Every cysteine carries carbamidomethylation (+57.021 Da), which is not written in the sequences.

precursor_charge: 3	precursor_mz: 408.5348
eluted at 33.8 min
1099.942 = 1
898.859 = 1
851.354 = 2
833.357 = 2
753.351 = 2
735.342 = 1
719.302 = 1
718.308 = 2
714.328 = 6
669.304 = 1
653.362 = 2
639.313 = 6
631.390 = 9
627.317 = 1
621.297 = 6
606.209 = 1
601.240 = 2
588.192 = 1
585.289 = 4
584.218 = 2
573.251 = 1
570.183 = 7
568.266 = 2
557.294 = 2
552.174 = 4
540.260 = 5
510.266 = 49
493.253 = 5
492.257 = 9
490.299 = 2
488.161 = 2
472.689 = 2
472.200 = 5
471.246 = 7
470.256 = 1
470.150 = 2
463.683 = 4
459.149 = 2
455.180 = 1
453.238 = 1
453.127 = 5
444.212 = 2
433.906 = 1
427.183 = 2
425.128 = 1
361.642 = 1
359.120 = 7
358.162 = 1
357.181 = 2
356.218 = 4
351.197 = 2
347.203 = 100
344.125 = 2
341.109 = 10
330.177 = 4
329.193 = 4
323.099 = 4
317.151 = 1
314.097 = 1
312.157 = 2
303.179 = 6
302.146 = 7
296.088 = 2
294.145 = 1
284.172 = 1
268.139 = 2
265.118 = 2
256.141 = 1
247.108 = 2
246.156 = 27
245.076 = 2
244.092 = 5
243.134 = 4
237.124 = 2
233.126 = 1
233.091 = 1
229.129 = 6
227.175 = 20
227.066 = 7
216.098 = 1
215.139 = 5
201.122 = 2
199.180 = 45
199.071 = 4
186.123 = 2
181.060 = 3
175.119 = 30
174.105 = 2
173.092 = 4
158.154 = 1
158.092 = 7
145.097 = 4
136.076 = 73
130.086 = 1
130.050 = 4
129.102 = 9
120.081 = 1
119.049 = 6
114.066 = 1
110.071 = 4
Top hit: LIEDNEYTAR (secure, 99%)
Theoretical neutral mass: 1222.5830 Da; Matched intensity: 76%; Cleavages seen: 8 of 9; Observed mass: 1222.583 Da
What each peak is: 175.12: y1, 246.16: y2, 347.20: y3, 174.11: y3++, 510.27: y4, 639.31: y5, 753.35: y6, 227.18: b2, 356.22: b3, 471.25: b4, 585.29: b5, 714.33: b6, 158.09: y1-NH3, 229.13: y2-NH3, 329.19: y3-H2O, 330.18: y3-NH3, 492.26: y4-H2O, 621.30: y5-H2O, 735.34: y6-H2O, 851.35: y7-NH3, 453.24: b4-H2O, 568.27: b5-NH3, 199.18: a2, 557.29: a5, 145.10: internal TA-CO, 173.09: internal TA, 215.14: internal IE-CO, 216.10: internal NE-CO, 227.07: internal ED-H2O, 237.12: internal YT-CO, 243.13: internal IE, 244.09: internal NE, 245.08: internal ED, 247.11: internal YT-H2O, 265.12: internal YT, 341.11: internal EDN-H2O, 358.16: internal IED, 359.12: internal EDN, 472.20: internal IEDN, 488.16: internal EDNE, 136.08: immonium Y

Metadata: Derived from Homo sapiens. The digest was prepared with trypsin. Fragmentation type: HCD.